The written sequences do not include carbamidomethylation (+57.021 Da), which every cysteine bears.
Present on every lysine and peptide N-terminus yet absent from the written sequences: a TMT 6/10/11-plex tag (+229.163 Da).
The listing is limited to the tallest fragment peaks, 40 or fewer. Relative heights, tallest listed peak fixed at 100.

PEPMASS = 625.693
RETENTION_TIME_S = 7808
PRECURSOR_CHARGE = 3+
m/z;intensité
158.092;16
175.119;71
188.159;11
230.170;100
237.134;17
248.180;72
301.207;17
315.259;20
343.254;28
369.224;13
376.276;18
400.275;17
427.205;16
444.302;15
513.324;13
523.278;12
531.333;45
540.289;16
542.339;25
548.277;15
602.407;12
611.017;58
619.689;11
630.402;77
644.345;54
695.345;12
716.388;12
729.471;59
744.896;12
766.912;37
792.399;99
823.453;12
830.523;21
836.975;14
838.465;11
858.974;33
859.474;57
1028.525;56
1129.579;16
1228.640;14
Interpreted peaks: y1 +R at 175.119; y5 at 548.277; y6 +F at 695.345; y7 +P at 792.399; y9^2 +PR at 523.278; y13^2 at 716.388; y14^2 +T at 766.912; b1 +L at 343.254; b2 +T at 444.302; b3 +S at 531.333; b4 +V at 630.402; b5 +V at 729.471; b6 +T at 830.523; b8^2 +PR at 542.339; y1-NH3 at 158.092; y9-NH3 at 1028.525; y10-NH3 at 1129.579; y11-NH3 at 1228.640; b3-H2O at 513.324; a1 at 315.259; a4 at 602.407; prec-H2O^3 at 619.689; cleaved tag at 230.170
Call: LTSVVTPRPFGSQTR
Reliability: 0.99
PTMs: only the fixed ones
Molecular formula: C80[13C]4H140N23[15N]O24
Monoisotopic mass: 1874.0577 Da
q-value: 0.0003
Source protein: LIM domain only protein 7 (LMO7, Q8WWI1)
Species: Homo sapiens
Order taken from the database: P7-R8, G11-T14

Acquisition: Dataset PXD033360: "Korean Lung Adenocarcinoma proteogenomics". The biological material was derived from Homo sapiens. Experimental condition: material: lung tissue; clinical group: never-smoker lung adenocarcinoma without EGFR or ALK alteration; extract: tryptic peptides, high-pH reversed-phase fraction, global proteome; fraction: 21. Digested with trypsin. Run on Q Exactive, fragmented with HCD.